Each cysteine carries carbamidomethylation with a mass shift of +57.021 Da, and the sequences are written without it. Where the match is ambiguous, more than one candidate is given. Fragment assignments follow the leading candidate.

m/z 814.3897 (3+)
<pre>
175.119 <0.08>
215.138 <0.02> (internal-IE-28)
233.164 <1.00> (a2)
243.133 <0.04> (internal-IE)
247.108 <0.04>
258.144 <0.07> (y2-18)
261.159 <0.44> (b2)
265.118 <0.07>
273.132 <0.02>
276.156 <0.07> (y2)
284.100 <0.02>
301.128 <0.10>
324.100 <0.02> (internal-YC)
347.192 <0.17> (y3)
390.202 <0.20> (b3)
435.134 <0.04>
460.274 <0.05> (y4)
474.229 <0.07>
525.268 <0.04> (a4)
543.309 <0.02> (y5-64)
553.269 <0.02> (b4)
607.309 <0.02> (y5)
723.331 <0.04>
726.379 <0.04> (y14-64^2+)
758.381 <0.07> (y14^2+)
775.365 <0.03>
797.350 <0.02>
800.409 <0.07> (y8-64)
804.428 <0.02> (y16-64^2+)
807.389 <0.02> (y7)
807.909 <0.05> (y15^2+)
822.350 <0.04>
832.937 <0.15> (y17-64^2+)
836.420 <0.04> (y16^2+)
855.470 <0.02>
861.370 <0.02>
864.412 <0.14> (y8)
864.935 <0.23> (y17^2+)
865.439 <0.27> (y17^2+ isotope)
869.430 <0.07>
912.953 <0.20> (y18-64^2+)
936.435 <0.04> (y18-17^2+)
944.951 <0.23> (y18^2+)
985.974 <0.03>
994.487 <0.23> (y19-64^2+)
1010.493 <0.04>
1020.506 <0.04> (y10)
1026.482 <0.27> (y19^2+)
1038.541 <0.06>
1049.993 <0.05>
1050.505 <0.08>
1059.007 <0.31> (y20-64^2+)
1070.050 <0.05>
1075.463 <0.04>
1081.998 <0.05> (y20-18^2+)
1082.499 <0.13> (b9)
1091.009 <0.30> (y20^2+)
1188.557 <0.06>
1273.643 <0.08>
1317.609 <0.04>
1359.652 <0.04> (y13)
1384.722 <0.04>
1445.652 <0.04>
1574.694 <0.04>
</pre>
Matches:
  FIEYCGGVRPNQGVGAEM[Oxidation]IAEK, 99%
Modified residues: oxidation on M18 | Elemental formula: C105H165N29O34S2 | Calculated mass: 2440.1515 Da | Precursor error: -1.7 ppm | Intensity explained: 79% | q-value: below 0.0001 | Organism: Frankia alni | Measured neutral mass: 2440.147 Da | Residues whose order the peaks leave open: F1-I2, P10-Q12, G13-V14, A16-E17, E21-K22

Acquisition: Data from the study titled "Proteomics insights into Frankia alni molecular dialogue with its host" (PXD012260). In terms of species, the sample is from Frankia alni ACN14a. Conditions of this sample: strain: ACN14a. Digestion enzyme: trypsin. Spectra were acquired on Q Exactive.